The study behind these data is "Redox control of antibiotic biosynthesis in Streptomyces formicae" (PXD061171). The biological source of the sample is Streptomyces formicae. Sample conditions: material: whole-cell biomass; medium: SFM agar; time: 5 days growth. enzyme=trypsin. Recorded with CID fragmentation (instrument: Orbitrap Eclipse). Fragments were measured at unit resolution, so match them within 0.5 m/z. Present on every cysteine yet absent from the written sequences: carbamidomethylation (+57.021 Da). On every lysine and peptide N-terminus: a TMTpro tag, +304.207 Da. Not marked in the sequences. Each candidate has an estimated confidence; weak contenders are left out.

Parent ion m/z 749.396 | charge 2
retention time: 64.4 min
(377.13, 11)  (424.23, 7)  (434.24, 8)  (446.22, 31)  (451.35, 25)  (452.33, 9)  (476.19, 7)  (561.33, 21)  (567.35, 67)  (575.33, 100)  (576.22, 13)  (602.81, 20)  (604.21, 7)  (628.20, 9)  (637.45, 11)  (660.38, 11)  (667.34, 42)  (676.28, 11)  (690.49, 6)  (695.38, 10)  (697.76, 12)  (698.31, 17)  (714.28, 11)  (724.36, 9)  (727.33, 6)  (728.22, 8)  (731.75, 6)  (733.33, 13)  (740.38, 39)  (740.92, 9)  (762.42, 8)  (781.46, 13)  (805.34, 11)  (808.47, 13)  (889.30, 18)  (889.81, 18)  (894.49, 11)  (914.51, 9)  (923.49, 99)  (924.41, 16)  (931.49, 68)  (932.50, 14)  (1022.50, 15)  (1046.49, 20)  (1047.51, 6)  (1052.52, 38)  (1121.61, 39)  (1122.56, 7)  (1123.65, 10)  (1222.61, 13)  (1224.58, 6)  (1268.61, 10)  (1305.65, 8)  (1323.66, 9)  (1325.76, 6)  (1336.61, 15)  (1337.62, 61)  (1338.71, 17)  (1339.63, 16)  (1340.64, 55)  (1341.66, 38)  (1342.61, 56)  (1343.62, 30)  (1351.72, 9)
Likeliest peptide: FDQLDEATVR (99%)
Mods: only the fixed ones
Calculated monoisotopic mass: 1496.7796 Da
Cleavages seen: 9 of 9
Taxon: Streptomyces formicae
Residues whose order the peaks leave open: none
Peak identities:
- 575.33: y5+
- 923.49: b5+
- 931.49: y8+
- 567.35: b2+
- 667.34: a3+
- 740.38: p-H2O++
- 1052.52: b6+
- 446.22: y4+
- 1046.49: y9+
- 924.41: b5+ M+1
- 932.50: y8+ M+1
- 808.47: b4+
- 576.22: y5+ M+1
- 695.38: b3+
- 1123.65: b7+
- 1323.66: b9+
- 452.33: b1+
- 1305.65: b9-H2O+
- 424.23: a1+
- 690.49: y6+
- 1047.51: y9+ M+1
- 1224.58: b8+